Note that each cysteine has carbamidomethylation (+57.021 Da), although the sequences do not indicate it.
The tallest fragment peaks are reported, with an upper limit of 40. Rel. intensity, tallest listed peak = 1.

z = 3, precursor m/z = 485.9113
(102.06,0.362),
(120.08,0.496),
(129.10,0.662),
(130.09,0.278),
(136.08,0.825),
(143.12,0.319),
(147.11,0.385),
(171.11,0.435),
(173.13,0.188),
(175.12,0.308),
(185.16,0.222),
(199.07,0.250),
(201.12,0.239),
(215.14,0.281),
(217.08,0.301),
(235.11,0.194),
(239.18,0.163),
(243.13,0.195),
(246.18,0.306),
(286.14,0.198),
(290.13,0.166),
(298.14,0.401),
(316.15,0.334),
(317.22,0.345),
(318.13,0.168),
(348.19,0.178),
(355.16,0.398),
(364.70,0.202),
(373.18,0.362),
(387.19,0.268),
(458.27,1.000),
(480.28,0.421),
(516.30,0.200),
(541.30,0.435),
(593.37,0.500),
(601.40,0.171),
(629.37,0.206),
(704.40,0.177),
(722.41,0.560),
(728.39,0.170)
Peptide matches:
1. ETSESSLELYAVK, very strong, 98%
Modified residues: none
Elemental formula: C63H102N14O25
Calculated mass: 1454.7141 Da
Precursor mass error: -1.4 ppm
Matched intensity: 40%
Bond coverage: 7 of 12
From protein: Titin (Ttn, A2ASS6)
Species: Mus musculus
Residues the ladder does not order: E1-S3, E4-L7
Peak annotations:
102.06: a1
129.10: y1-H2O
130.09: y1-NH3
136.08: imm(Y)
147.11: y1
246.18: y2
290.13: a3
317.22: y3
318.13: b3
348.19: int(LYA)
480.28: y4
593.37: y5
704.40: y6-H2O
722.41: y6

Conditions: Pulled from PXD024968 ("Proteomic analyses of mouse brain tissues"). This one is from Mus musculus. Proteins were digested with trypsin. Fragmentation by HCD; spectra measured on Q Exactive HF.